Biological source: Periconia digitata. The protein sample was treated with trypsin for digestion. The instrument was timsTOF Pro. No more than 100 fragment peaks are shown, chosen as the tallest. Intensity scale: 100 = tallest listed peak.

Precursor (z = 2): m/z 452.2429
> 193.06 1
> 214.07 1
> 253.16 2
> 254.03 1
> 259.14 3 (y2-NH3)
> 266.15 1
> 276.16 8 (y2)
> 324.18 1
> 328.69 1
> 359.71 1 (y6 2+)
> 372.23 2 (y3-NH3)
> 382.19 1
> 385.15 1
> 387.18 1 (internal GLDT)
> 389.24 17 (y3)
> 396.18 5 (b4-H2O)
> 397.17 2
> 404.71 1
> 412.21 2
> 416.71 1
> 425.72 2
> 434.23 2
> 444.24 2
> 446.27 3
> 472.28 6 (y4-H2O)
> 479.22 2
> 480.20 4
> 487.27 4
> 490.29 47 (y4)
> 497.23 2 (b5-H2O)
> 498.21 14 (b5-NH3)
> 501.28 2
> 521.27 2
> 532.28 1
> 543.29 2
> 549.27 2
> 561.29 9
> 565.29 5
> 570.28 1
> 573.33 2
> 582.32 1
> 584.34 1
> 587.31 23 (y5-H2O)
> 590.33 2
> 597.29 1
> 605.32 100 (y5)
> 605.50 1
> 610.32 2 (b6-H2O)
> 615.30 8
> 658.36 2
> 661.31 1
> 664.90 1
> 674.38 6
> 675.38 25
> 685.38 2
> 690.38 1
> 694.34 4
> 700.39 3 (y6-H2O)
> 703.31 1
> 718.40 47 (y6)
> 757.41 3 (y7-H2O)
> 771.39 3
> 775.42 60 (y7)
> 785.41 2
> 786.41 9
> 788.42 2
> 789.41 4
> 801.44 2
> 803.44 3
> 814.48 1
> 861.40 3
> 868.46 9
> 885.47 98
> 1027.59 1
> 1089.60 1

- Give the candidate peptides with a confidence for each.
  QGLDTLTR, 99%